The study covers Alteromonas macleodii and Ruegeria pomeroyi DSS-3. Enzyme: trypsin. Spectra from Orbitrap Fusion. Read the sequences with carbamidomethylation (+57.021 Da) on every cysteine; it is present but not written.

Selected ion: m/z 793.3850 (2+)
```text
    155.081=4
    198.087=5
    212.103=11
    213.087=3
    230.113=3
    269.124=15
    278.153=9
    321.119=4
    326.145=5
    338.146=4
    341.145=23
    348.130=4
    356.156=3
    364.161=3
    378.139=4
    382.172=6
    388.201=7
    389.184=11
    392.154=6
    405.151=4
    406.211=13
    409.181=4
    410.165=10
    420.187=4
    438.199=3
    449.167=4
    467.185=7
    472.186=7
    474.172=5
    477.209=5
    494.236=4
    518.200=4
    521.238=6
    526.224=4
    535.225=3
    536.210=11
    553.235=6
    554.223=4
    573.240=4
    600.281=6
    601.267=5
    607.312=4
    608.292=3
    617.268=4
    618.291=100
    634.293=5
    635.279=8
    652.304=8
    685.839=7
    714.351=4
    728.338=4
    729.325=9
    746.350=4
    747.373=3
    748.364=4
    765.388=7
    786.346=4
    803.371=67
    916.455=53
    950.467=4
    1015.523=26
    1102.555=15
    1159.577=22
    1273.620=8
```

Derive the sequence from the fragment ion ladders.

Charge 2+ and m/z 793.3850 put the neutral mass of the precursor at 1584.755 Da.

y ladder (C-terminus first), start = water + proton (19.018):
y2 278.153: +259.135 = a gap that fits K + M (order open)
y3 406.211: +128.058 = Q
y4 521.238: +115.027 = D
y5 618.291: +97.053 = P
y6 746.350: +128.059 = Q
y7 803.371: +57.021 = G
y8 916.455: +113.084 = L/I
y9 1015.523: +99.068 = V
y10 1102.555: +87.032 = S
y11 1159.577: +57.022 = G
y12 1273.620: +114.043 = N
What remains between the final y ion and the whole peptide (MH+)? 312.14 = residues not identified by this step

That gives [gap 312.14]NGSVLGQPDQ[gap 259.135]; these steps do not settle the rest. L = Leu or Ile.

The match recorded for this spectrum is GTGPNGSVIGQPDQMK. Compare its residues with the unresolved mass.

Gap 312.14 -> GTGP (312.143)
Gap 259.135 -> MK (259.135)
Its calculated mass is 1584.757 Da, and the precursor gives 1584.755.

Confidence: confident
Fragment assignments:
278.153 y2
406.211 y3
521.238 y4
618.291 y5
746.350 y6
803.371 y7
916.455 y8
1015.523 y9
1102.555 y10
1159.577 y11
1273.620 y12
685.839 y13(2+)
714.351 y14(2+)
388.201 y3-H2O
389.184 y3-NH3
600.281 y5-H2O
601.267 y5-NH3
728.338 y6-H2O
729.325 y6-NH3
786.346 y7-NH3
198.087 b3-H2O
409.181 b5-H2O
410.165 b5-NH3
467.185 b6-NH3
553.235 b7-H2O
554.223 b7-NH3
652.304 b8-H2O
765.388 b9-H2O
950.467 b11-H2O
155.081 internal GP
212.103 internal PN
213.087 internal PD
269.124 internal GPN
326.145 internal GPNG
341.145 internal QPD
356.156 internal PNGS
472.186 internal PDQM